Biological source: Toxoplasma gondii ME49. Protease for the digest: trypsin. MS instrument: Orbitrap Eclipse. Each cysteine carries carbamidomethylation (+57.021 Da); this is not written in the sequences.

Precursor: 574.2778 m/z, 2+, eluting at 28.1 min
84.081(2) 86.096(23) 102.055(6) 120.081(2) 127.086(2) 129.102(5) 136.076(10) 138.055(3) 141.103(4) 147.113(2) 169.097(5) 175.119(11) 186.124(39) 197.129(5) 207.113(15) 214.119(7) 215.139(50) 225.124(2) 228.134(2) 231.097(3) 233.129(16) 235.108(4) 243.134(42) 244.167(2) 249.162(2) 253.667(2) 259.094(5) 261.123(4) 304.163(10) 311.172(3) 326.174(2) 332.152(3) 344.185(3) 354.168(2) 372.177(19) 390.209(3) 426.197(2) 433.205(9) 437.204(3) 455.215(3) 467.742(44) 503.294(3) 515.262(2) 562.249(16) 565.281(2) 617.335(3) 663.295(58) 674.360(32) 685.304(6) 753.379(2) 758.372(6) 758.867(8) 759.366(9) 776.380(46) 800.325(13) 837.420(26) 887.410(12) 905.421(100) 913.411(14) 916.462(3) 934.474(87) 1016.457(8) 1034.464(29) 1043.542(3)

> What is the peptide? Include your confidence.
LEELTEEER
Probability: 99%

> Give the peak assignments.
905.421 -> y7, 663.295 -> y5, 215.139 -> a2, 776.380 -> y6, 243.134 -> b2, 1034.464 -> y8, 86.096 -> imm L/I, 372.177 -> b3, 562.249 -> y4, 887.410 -> y7-H2O, 175.119 -> y1, 304.163 -> y2, 433.205 -> y3, 1016.457 -> y8-H2O, 758.372 -> y6-H2O, 102.055 -> imm E, 259.094 -> int. EE, 344.185 -> a3, 332.152 -> y5 2+, 231.097 -> int. TE, 354.168 -> b3-H2O, 225.124 -> b2-H2O

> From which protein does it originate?
14-3-3 superfamily protein (TGME49_227952, A0A125YQT1), residues 201 to 209.

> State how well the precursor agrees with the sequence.
+0.5 ppm, based on a calculated m/z of 574.2775.

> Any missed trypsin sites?
No site was missed.

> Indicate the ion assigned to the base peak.
Ion: y7. m/z: 905.421. Corresponds to the last 7 residues (ELTEEER), charge 1+.